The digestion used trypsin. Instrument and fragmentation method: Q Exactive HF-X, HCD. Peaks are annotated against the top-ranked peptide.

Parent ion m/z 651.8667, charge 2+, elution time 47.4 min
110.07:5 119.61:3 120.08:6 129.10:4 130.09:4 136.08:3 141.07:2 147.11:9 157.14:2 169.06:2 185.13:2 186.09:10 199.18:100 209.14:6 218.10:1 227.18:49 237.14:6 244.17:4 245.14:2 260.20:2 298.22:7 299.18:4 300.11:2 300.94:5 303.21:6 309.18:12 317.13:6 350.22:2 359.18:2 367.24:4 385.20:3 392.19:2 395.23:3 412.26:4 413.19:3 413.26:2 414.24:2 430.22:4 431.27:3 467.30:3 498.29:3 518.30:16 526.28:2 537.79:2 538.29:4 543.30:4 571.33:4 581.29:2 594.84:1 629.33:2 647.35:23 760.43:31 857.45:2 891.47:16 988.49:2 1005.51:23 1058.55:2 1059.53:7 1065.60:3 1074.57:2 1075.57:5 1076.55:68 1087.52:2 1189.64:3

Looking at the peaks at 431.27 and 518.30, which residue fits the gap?
Gap 87.03: serine (S), residue mass 87.03.

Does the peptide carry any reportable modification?
Nope.

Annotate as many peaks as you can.
147.11 = y1 +K; 303.21 = y3 +GV; 431.27 = y4 +Q; 518.30 = y5 +S; 647.35 = y6 +E; 760.43 = y7 +L; 891.47 = y8 +M; 1005.51 = y9 +N; 1076.55 = y10 +A; 1189.64 = y11 +I; 227.18 = b2 +LI; 298.22 = b3 +A; 412.26 = b4 +N; 543.30 = b5 +M; 129.10 = y1-H2O; 130.09 = y1-NH3; 414.24 = y4-NH3; 629.33 = y6-H2O; 988.49 = y9-NH3; 1058.55 = y10-H2O; 1059.53 = y10-NH3; 395.23 = b4-NH3; 526.28 = b5-NH3; 199.18 = a2; 157.14 = int(IA-CO); 185.13 = int(IA); 186.09 = int(AN); 245.14 = int(ML); 299.18 = int(IAN); 317.13 = int(ANM); 359.18 = int(NML); 430.22 = int(IANM)

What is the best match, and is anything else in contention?
LIANMLESQGVK
Match probability: 0.99